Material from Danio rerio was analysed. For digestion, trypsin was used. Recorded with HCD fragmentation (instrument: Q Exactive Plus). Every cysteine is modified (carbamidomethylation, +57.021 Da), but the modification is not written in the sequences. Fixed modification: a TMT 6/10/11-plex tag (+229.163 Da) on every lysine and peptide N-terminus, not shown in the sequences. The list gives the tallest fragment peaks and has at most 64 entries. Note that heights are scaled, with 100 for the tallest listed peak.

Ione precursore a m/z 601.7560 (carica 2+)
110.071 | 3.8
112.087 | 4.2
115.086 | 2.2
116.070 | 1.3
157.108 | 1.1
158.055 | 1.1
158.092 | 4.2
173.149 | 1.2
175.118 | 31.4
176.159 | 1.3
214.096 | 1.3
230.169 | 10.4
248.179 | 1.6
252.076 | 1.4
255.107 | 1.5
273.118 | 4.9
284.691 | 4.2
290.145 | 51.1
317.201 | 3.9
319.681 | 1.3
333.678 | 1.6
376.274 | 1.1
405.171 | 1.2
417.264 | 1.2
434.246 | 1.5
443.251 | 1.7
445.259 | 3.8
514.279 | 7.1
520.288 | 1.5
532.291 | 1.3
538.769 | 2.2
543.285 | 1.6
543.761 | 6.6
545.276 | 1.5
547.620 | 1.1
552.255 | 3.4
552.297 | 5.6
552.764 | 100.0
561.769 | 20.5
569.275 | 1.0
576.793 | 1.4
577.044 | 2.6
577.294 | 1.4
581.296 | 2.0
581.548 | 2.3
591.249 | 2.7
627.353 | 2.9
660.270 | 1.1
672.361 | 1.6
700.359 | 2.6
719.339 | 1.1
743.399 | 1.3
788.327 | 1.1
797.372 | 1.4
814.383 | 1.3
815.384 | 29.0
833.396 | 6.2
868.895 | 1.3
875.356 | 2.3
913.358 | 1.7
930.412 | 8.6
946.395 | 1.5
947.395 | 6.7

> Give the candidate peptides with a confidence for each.
1. SQS[Phospho]WDDR, confident, 99%

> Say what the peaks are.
[(552.764, "precursor-H3PO4++"), (290.145, "y2+"), (175.118, "y1+"), (815.384, "b5-H3PO4+"), (230.169, "intact tag"), (930.412, "b6-H3PO4+"), (514.279, "b3-H3PO4+"), (273.118, "y2-NH3+"), (112.087, "Imm-R-NH3"), (158.092, "y1-NH3+"), (317.201, "b1+"), (445.259, "b2+"), (591.249, "y4+"), (700.359, "b4-H3PO4+"), (913.358, "b5+"), (405.171, "y3+"), (417.264, "a2+"), (157.108, "y1-H2O+"), (660.270, "y5-H3PO4+"), (788.327, "y6-H3PO4+")]

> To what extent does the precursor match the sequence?
m/z (calc) = 601.7557; error = +0.6 ppm.

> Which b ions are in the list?
b1, b2 and b5.

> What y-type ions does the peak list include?
y1, y2, y3 and y4.